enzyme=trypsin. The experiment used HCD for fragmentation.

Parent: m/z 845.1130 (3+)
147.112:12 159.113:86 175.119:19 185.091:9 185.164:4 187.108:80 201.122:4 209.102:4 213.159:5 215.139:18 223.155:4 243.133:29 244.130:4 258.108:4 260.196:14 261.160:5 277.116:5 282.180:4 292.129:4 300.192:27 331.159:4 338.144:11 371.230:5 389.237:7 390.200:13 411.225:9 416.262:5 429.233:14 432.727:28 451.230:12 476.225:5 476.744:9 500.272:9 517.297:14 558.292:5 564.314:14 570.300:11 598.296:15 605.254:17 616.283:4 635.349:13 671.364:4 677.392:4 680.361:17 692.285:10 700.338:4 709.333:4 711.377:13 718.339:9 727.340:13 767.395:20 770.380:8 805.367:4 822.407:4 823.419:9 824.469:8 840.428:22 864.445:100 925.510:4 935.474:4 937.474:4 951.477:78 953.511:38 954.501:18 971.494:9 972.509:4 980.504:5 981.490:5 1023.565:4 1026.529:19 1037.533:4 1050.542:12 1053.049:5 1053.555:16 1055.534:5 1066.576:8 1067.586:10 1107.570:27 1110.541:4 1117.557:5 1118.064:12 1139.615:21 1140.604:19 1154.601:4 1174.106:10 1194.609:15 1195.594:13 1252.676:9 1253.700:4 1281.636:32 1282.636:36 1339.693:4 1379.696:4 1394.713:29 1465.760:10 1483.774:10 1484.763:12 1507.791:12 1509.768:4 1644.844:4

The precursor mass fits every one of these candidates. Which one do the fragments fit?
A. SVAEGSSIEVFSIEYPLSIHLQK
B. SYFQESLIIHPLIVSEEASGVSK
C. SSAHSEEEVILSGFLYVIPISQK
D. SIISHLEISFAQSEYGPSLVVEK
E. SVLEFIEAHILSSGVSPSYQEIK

E: SVLEFIEAHILSSGVSPSYQEIK.

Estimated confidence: confident, 99%
Interpreted peaks: 147.112 y1, 159.113 a2, 185.091 int SP, 185.164 int VL-28, 187.108 b2, 201.122 int LS, 209.102 int AH, 213.159 int VL, 215.139 int LE-28, 243.133 int LE, 244.130 int SGV, 258.108 int QE, 260.196 y2, 261.160 int FI, 277.116 int EF, 282.180 b3-18, 292.129 int YQ, 300.192 b3, 331.159 int SSGV, 338.144 int EAH, 371.230 y3-18, 389.237 y3, 390.200 int LEF, 411.225 b4-18, 429.233 b4, 432.727 y7^2+, 451.230 int IEAH, 500.272 y4-17, 517.297 y4, 558.292 b5-18, 570.300 b10^2+, 605.254 int PSYQE, 671.364 b6-18, 680.361 y5, 718.339 int PSYQEI, 767.395 y6, 864.445 y7, 951.477 y8, 1026.529 b9, 1050.542 y9, 1053.049 y19^2+, 1107.570 y10, 1117.557 y20^2+, 1118.064 y20^2+ isotope, 1139.615 b10, 1174.106 y21^2+, 1194.609 y11, 1252.676 b11, 1281.636 y12, 1282.636 y12 isotope, 1394.713 y13, 1465.760 b14-18, 1483.774 b14, 1507.791 y14, 1644.844 y15